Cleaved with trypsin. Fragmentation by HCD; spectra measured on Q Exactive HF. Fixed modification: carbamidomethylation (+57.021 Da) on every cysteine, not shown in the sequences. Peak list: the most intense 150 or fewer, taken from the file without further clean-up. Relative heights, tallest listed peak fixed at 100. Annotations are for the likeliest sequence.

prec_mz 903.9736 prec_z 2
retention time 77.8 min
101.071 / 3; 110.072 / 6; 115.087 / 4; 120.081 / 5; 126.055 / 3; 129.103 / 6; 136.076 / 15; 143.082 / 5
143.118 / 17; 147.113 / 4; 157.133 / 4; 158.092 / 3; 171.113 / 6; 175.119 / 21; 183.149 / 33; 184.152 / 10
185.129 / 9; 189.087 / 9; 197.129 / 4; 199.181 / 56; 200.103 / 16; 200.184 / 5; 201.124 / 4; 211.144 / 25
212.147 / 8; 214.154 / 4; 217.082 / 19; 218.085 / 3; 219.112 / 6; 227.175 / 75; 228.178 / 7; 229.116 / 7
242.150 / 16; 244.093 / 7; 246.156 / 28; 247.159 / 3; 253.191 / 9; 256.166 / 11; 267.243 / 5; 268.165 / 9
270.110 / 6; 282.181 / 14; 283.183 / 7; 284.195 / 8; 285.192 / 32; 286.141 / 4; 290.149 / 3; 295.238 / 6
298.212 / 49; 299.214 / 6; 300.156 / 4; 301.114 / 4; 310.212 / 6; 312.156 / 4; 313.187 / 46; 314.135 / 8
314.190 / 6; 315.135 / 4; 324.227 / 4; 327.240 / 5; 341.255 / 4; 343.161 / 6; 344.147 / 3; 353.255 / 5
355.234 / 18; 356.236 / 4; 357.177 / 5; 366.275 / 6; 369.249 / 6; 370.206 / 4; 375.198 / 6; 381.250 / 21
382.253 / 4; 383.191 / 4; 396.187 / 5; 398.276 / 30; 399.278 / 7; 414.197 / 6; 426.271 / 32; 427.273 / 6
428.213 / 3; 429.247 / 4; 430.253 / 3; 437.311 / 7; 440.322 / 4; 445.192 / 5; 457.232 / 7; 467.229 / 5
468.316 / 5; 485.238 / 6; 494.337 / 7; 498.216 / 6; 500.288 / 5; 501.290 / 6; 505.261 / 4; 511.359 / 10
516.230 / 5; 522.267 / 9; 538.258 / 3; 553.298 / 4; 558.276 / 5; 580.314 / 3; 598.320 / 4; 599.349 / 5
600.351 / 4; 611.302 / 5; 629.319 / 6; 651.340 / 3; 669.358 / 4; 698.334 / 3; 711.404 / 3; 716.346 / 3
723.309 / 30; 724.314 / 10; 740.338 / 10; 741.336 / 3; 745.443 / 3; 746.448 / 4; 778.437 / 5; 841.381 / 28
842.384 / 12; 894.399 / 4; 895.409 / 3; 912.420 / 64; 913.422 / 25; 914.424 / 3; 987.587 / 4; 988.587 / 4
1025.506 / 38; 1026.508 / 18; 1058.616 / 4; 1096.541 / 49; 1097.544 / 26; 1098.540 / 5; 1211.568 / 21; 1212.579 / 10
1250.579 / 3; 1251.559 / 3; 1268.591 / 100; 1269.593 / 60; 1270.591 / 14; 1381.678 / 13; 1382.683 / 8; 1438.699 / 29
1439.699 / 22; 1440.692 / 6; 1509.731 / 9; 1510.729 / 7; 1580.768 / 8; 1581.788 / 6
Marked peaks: y11 1268.591, b2 227.175, y7 912.420, y11 isotope 1269.593, a2 199.181, y9 1096.541, b3 298.212, int LAAG 313.187, y8 1025.506, b5 426.271, a5 398.276, y5-NH3 723.309, y13 1438.699, y2 246.156, y6 841.381, y9 isotope 1097.544, y7 isotope 913.422, y13 isotope 1439.699, y10 1211.568, y1 175.119, y8 isotope 1026.508, int GI-CO 143.118, int AAG 200.103, int AGI 242.150, y11 2nd isotope 1270.591, y12 1381.678, y6 isotope 842.384, int LAA 256.166, y5 740.338, y10 isotope 1212.579, y5-NH3 isotope 724.314, int LA 185.129, y14 1509.731, y4 522.267, y15 1580.768, y12 isotope 1382.683, y14 isotope 1510.729, int GDA 244.093, b2 isotope 228.178, a5 isotope 399.278, int LAAG isotope 314.190, y3 375.198, y13 2nd isotope 1440.692, int GIGD 343.161, b3 isotope 299.214, b4 369.249, b5 isotope 427.273, int GI 171.113, y9 2nd isotope 1098.540, a2 isotope 200.184, int AA 143.082, int IGDA 357.177, imm. F 120.081, int IGD 286.141, int AA-CO 115.087, int LA-CO 157.133, a4 341.255, int DAL 300.156, y7 2nd isotope 914.424, y5 isotope 741.336, y11-H2O 1250.579, b8 711.404, y2 isotope 247.159, y11-NH3 1251.559, y1-NH3 158.092
Rank 1: LLAAGIGDALATW[Dioxidation]FEAR [90%]
Theoretical neutral mass: 1805.9312 Da | Precursor error: +0.8 ppm | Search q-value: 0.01 | Order taken from the database: none